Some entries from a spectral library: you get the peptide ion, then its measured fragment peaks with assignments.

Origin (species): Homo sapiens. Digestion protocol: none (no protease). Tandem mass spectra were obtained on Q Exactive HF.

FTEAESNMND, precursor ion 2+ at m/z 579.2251
1139.545: 69
1010.485: 999
859.594: 139
779.321: 187 b7
761.307: 235 b7-H2O
647.265: 174 b6-H2O
627.866: 94
533.196: 90
528.140: 122
522.942: 167
497.239: 442
486.965: 95
461.219: 403
458.559: 95
449.204: 191 b4
431.181: 92
403.157: 262
378.166: 205 b3
363.788: 87
362.102: 235 y3-NH3
360.156: 260 b3-H2O
313.114: 70
312.120: 159
295.052: 70
252.787: 74
248.124: 185
248.088: 416 y2
246.091: 282
242.018: 81
231.098: 102
231.061: 403 y2-NH3
230.114: 84
221.129: 511 a2
218.096: 98
214.035: 212
213.052: 107
201.087: 186
197.129: 115
189.051: 227
184.073: 108
176.107: 247
169.259: 70
136.076: 143
134.045: 240 y1
130.750: 303
130.735: 601
130.723: 261
130.711: 136
129.103: 68
128.865: 72
120.081: 644 imm(F)
114.841: 77
114.819: 76
111.206: 82
110.691: 71
104.053: 913 imm(M)
103.277: 75
100.450: 69
88.040: 123 imm(D)
87.056: 386 imm(N)
83.675: 669
83.661: 465
83.093: 71
80.274: 59
Estimated confidence: very high, 99%

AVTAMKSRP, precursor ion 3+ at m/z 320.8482
889.492: 194 y8
790.424: 999 y7
772.414: 115 y7-H2O
689.376: 361
618.340: 674 y5
558.758: 38
522.939: 39
487.299: 324 y4
436.245: 34 y8-H2O++
400.709: 68
385.292: 154
359.204: 200 y3
356.830: 39
338.184: 34
304.240: 34
303.171: 47
303.137: 40
297.893: 136
297.858: 32
292.889: 36
278.909: 66
278.889: 58
275.042: 24
274.859: 29
263.176: 105
260.899: 45
260.143: 30 int MK
254.150: 26 b3-H2O
248.879: 31
246.862: 26
236.878: 27
235.640: 25 y4-NH3++
217.037: 27
210.951: 38
210.326: 26
210.314: 23
210.149: 30
208.954: 57
201.124: 48 int VT
184.074: 27
183.113: 23 int VT-H2O
173.129: 52 int VT-CO
173.092: 163 int TA
171.113: 76 b2
167.082: 27
145.098: 214 int TA-CO
143.118: 529 a2
130.746: 53
130.735: 107
130.730: 28
130.720: 29
127.087: 23
116.071: 33 y1
104.054: 91 imm(M)
98.985: 246
86.097: 36
84.081: 32 imm(K-NH3)
83.677: 48
83.670: 77
83.663: 36
83.657: 28
74.061: 38 imm(T)
72.082: 367 imm(V)
70.066: 41 imm(P)
Estimated confidence: very high, 99%

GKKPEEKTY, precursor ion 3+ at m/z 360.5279
1475.845: 102
1079.572: 834 precursor
1062.562: 199
1033.567: 296
1005.524: 146 y8-NH3
966.471: 120
916.510: 250
898.499: 109 b8
894.458: 258 y7
881.490: 92
797.450: 197 b7
768.425: 60
766.358: 85 y6
731.390: 40
623.291: 91
603.295: 80
585.286: 59 int PEEKT
549.265: 44
483.234: 77
448.764: 169
439.221: 50 y7-NH3++
424.728: 40
384.716: 104
383.684: 57 y6++
371.240: 138
370.720: 102
355.871: 65
355.821: 53
354.527: 70 precursor-H2O+++
343.015: 67
342.861: 85
337.896: 122
336.803: 55
332.837: 58
318.920: 66
318.792: 60
300.909: 74
299.511: 51
283.129: 49 y2
280.867: 39
266.161: 43
258.145: 46
240.135: 91
236.878: 42
226.155: 60
187.108: 169
185.081: 110
182.081: 278 y1
169.097: 43 b2-NH3
165.055: 138
141.102: 63
136.076: 809 imm(Y)
130.786: 55
130.774: 96
130.763: 46
129.102: 999
129.018: 72
120.081: 62
110.072: 55
102.055: 47 imm(E)
86.097: 328
84.081: 500 imm(K-NH3)
83.700: 111
83.680: 40
Estimated confidence: high, 95%